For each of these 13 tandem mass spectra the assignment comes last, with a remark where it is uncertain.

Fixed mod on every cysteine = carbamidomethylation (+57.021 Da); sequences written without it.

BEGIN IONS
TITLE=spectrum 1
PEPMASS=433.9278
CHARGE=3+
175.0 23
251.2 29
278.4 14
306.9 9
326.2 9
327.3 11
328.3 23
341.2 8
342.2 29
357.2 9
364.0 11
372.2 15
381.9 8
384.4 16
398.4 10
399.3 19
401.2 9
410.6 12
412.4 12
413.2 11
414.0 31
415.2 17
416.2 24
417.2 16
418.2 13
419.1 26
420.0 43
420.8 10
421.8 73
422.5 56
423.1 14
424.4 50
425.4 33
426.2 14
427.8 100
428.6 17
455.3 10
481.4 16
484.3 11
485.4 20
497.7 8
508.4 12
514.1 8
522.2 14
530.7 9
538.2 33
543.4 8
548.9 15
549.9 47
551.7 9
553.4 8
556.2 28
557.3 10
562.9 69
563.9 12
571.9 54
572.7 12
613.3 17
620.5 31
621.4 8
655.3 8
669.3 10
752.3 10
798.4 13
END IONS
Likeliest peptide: RVGAATIEAVRR as its M+1 isotope
Match probability: 0.99
Theoretical neutral mass: 1297.7579 Da
Residues whose order the peaks leave open: V2-A5, A9-R11
Assignments: 175.0 y1, 372.2 y6++, 381.9 y11+++, 422.5 y7++, 427.8 parent-H2O+++, 455.3 b5, 556.2 b6, 557.3 b6 M+1, 562.9 b11++, 571.9 y11++, 669.3 b7, 798.4 b8

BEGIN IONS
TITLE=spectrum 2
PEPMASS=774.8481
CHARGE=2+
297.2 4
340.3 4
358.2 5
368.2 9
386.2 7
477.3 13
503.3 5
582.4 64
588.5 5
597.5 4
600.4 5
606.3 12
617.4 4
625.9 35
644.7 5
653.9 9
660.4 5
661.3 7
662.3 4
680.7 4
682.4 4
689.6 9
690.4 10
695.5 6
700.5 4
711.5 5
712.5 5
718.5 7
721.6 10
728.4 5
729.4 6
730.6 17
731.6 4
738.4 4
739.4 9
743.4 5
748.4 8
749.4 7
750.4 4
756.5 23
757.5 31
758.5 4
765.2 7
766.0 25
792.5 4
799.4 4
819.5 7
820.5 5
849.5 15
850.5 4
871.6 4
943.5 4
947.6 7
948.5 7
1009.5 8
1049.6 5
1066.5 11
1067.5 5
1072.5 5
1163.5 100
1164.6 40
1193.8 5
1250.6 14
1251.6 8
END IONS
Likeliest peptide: LGGASPGCGWESQSR
Match probability: 0.99
Theoretical neutral mass: 1547.6787 Da
Residues whose order the peaks leave open: S12-R15
Assignments: 368.2 b5-H2O, 386.2 b5, 477.3 y4, 582.4 y10++, 606.3 y5, 625.9 y11++, 661.3 y12++, 682.4 b8-H2O, 700.5 b8, 718.5 y14++, 729.4 a9, 739.4 b9-H2O, 757.5 b9, 758.5 b9 M+1, 766.0 parent-H2O++, 792.5 y6, 849.5 y7, 850.5 y7 M+1, 943.5 b10, 1009.5 y8, 1066.5 y9, 1067.5 y9 M+1, 1072.5 b11, 1163.5 y10, 1164.6 y10 M+1, 1250.6 y11, 1251.6 y11 M+1

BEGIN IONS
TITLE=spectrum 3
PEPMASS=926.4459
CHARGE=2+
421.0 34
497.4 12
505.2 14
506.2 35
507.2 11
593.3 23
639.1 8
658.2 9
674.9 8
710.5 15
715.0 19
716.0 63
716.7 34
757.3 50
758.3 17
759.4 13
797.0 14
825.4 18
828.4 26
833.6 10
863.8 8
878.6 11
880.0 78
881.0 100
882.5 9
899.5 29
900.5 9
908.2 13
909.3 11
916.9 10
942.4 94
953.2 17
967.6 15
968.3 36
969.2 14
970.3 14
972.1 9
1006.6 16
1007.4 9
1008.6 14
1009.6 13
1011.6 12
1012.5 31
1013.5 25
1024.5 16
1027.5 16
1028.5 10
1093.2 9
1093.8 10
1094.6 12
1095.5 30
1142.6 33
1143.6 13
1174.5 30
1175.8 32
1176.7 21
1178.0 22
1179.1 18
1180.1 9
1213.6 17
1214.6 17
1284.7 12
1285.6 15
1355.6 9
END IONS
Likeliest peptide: PAAEGAAAADGAAAPAAADGAGK
Match probability: 0.90
Theoretical neutral mass: 1850.8759 Da
Residues whose order the peaks leave open: P1-A6, G11-A12, P15-K23
Assignments: 639.1 b8, 710.5 b9, 757.3 y9, 758.3 y9 M+1, 825.4 b10, 828.4 y10, 882.5 b11 or y11-NH3, 899.5 y11, 900.5 y11 M+1, 1024.5 b13, 1027.5 y13, 1028.5 y13 M+1, 1095.5 b14, 1142.6 y14, 1143.6 y14 M+1, 1174.5 b15-H2O, 1213.6 y15, 1284.7 y16, 1355.6 y17

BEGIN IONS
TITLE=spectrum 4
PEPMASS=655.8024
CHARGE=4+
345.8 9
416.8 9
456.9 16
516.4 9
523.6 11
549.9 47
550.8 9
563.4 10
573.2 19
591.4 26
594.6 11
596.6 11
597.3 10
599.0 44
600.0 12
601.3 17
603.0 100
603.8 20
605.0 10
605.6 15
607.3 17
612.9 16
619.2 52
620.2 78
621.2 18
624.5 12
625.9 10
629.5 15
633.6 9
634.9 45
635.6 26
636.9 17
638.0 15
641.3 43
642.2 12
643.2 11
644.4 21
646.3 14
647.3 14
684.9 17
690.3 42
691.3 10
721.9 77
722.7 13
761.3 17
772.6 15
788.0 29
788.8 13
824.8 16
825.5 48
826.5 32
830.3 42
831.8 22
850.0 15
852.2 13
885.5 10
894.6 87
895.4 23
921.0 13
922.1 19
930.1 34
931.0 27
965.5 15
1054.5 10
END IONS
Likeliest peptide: AADAKPAAEGGDKMETDEAAAGGDKDK as its M+1 isotope
Match probability: 0.99
Theoretical neutral mass: 2618.1766 Da
Residues whose order the peaks leave open: A1-E9, G10-D12, K13-T16, G22-K27
Assignments: 599.0 y18+++, 601.3 y6-H2O, 607.3 b7-H2O, 619.2 y6, 690.3 y7, 691.3 y7 M+1, 721.9 b15++ or y22+++, 761.3 y8, 772.6 b16++, 825.5 b9, 826.5 b9 M+1, 830.3 b17++, 894.6 b18++, 930.1 b19++, 965.5 b20++, 1054.5 b12

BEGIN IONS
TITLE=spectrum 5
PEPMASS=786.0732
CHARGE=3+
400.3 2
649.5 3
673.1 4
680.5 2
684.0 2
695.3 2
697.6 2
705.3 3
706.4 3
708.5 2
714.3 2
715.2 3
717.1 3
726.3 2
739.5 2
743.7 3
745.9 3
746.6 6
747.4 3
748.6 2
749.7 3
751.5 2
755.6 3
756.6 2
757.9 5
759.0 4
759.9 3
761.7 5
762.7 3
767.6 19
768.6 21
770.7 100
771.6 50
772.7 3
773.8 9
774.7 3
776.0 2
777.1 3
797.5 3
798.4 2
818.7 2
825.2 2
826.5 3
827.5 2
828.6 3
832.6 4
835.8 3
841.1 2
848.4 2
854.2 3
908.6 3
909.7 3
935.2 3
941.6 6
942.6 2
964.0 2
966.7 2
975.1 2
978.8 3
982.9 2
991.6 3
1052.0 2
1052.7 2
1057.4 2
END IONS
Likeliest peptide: DHFMTPEQAKLEGLIDEIIR as its M+1 isotope
Match probability: 0.40
Alternative assignments: NKPAPTAADLELEAASAWMAAVK as its M+1 isotope [0.05]
Assignments (first sequence): nothing assigned

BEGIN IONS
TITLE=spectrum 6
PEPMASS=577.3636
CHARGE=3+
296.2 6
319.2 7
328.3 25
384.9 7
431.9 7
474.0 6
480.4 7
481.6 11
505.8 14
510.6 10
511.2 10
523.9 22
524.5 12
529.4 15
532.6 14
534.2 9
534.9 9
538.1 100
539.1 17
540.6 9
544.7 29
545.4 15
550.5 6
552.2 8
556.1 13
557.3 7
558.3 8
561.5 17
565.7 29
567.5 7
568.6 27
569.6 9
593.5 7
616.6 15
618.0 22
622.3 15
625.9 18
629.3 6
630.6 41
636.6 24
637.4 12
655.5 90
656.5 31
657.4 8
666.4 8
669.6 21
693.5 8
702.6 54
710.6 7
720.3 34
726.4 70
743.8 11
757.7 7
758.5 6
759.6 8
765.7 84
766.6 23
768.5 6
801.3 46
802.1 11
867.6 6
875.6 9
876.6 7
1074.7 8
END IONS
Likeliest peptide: KAPSGPKPVVIPVSKPK as its M+1 isotope
Match probability: 0.99
Theoretical neutral mass: 1728.0662 Da
Residues whose order the peaks leave open: P3-K7, P8-V9, V13-K15, P16-K17
Assignments: 328.3 y6++, 384.9 y7++, 431.9 b9++, 481.6 b10++, 532.6 y10++, 538.1 b11++, 558.3 y5, 655.5 y6, 656.5 y6 M+1, 666.4 b7, 743.8 b15++, 765.7 y15++, 768.5 y7, 801.3 y16++, 867.6 y8, 1074.7 b11

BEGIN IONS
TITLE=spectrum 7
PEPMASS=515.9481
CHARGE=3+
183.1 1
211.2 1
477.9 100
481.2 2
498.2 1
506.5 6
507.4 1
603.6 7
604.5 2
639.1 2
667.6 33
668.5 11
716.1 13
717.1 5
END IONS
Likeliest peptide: LPGAGARPEGTVQYK as its M+2 isotope
Match probability: 0.90
Theoretical neutral mass: 1542.8154 Da
Residues whose order the peaks leave open: G5-K15
Assignments: 211.2 b2, 477.9 y14+++, 603.6 y11++, 639.1 y12++, 667.6 y13++, 716.1 y14++

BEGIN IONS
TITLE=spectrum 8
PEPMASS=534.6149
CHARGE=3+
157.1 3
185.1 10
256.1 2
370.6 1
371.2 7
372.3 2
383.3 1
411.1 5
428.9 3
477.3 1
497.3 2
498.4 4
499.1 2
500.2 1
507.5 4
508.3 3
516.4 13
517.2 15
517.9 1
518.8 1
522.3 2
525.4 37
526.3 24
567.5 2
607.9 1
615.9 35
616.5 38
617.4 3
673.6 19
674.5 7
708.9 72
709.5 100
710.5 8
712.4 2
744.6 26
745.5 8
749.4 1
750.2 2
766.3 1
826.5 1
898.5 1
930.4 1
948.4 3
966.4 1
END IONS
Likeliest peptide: LAADPGLVFERPCR as its M+1 isotope
Match probability: 0.90
Theoretical neutral mass: 1599.8191 Da
Residues whose order the peaks leave open: P5-G6, L7-R14
Assignments: 185.1 b2, 256.1 b3, 371.2 b4, 372.3 b4 M+1, 411.1 y10+++, 498.4 b10-H2O++, 525.4 b6, 615.9 y10++, 673.6 y11++, 708.9 y12++, 744.6 y13++

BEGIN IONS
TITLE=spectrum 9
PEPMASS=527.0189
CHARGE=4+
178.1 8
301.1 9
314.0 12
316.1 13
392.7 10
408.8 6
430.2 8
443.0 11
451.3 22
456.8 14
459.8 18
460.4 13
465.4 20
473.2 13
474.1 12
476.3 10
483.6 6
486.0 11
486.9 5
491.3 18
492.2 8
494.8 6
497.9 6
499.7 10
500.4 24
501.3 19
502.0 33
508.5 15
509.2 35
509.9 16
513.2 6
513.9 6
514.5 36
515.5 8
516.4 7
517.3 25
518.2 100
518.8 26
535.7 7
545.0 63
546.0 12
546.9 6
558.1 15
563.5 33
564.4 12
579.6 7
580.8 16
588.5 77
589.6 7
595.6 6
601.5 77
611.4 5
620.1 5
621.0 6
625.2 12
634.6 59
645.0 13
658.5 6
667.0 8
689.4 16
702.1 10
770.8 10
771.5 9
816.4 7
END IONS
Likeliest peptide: ACGHYLNLSGIAELHHGVR as its M+1 isotope
Match probability: 0.99
Theoretical neutral mass: 2103.0432 Da
Residues whose order the peaks leave open: A1-C2, G3-N7, G10-I11, A12-R19
Assignments: 408.8 b7++, 459.8 y8++, 465.4 b8++, 509.2 b9++, 545.0 y10++, 588.5 y11++, 625.2 y17+++, 645.0 y12++, 702.1 y13++ or b6, 816.4 b7

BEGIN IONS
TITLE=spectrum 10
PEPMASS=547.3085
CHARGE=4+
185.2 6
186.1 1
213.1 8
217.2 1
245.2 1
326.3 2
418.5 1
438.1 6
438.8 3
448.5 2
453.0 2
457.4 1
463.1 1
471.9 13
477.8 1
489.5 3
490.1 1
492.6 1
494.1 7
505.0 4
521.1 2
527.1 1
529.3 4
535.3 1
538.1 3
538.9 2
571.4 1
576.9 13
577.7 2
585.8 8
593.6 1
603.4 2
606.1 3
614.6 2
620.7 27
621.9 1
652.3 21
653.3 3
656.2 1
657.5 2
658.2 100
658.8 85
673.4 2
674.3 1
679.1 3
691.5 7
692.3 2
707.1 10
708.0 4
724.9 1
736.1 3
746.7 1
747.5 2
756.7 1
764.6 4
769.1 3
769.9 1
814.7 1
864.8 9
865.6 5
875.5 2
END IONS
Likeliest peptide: LVLMTDVPGVLRDKNDIGTK as its M+2 isotope
Match probability: 0.90
Theoretical neutral mass: 2183.1984 Da
Residues whose order the peaks leave open: L1-V2, T5-D6, G9-K20
Assignments: 185.2 a2, 213.1 b2, 326.3 b3, 471.9 y13+++, 576.9 y16+++, 620.7 y17+++ or y11-H2O++, 658.8 y12++, 673.4 b6, 707.1 y13++, 864.8 y16++

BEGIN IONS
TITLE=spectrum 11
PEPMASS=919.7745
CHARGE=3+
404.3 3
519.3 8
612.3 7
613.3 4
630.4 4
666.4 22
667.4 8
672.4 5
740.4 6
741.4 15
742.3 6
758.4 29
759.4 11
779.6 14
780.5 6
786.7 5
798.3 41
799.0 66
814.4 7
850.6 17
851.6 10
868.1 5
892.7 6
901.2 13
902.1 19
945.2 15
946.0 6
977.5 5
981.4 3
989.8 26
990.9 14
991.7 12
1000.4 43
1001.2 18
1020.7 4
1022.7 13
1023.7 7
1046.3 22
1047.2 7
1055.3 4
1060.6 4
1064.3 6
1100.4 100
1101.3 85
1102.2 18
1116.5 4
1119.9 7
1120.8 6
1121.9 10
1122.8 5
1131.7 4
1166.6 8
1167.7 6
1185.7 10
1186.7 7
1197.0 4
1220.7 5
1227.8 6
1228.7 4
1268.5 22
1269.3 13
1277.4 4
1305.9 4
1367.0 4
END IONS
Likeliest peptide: EGSENLQPTCSPSALYTAALFDTVGK as its M+1 isotope
Match probability: 0.90
Theoretical neutral mass: 2755.3011 Da
Residues whose order the peaks leave open: E1-L6, P8-T9, S11-L15, T17-A18, V24-K26
Assignments: 404.3 y4, 519.3 y5, 612.3 b6-H2O, 630.4 b6, 666.4 y6, 667.4 y6 M+1, 740.4 b7-H2O, 741.4 b7-NH3, 742.3 b7-NH3 M+1, 758.4 b7, 759.4 b7 M+1, 779.6 y7, 780.5 y7 M+1, 786.7 b15++, 850.6 y8, 851.6 y8 M+1, 868.1 b16++, 901.2 y17++, 945.2 b18-H2O++, 989.8 b19++, 1000.4 y19++, 1022.7 y10, 1023.7 y10 M+1, 1046.3 b20++, 1064.3 y20++, 1116.5 b10, 1185.7 y11, 1186.7 y11 M+1, 1227.8 b23++

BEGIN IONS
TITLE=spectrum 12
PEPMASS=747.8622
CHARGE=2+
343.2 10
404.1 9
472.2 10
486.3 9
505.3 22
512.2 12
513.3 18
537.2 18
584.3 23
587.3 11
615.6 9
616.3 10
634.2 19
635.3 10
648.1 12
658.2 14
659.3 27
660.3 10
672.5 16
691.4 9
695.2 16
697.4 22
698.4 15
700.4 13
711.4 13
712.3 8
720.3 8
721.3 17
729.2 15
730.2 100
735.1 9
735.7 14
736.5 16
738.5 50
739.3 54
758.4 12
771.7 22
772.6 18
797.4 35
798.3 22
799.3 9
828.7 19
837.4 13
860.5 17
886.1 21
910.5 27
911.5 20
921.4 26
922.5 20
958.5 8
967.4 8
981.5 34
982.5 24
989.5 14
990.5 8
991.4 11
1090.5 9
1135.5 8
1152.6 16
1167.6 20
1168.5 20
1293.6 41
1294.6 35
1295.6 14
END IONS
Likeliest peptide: TVSADVYVFDYSK as its M+1 isotope
Match probability: 0.70
Assignments: 512.2 y4, 659.3 y5, 660.3 y5 M+1, 736.5 b7, 738.5 parent-H2O++, 739.3 parent-NH3++, 758.4 y6, 921.4 y7, 1135.5 y9, 1293.6 y11, 1294.6 y11 M+1

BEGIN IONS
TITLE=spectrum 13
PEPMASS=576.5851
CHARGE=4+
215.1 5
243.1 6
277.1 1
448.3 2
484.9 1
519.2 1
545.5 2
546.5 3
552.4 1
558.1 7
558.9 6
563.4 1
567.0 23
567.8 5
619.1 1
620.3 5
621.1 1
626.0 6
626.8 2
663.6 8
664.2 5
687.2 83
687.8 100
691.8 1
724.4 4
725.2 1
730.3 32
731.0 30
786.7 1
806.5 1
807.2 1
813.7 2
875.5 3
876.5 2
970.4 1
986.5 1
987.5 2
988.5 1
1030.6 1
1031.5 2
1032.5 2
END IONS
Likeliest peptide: IEAIFRPWRLPFVIDTLSK as its M+2 isotope
Match probability: 0.85
Theoretical neutral mass: 2300.3045 Da
Residues whose order the peaks leave open: I1-E2, F5-R9, L10-K19
Assignments: 215.1 a2, 243.1 b2, 567.0 y10++, 626.0 y15+++, 663.6 y16+++, 687.2 y17+++, 730.3 b6 or y18+++

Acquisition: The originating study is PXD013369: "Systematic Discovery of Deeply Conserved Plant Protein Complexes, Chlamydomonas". Sample from Chlamydomonas reinhardtii. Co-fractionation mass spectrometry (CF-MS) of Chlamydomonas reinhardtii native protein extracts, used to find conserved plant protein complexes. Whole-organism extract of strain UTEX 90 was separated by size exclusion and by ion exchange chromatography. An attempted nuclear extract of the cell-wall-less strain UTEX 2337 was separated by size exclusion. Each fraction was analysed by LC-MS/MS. Enzyme: trypsin. The fragment scans are low resolution (about ±0.5 m/z).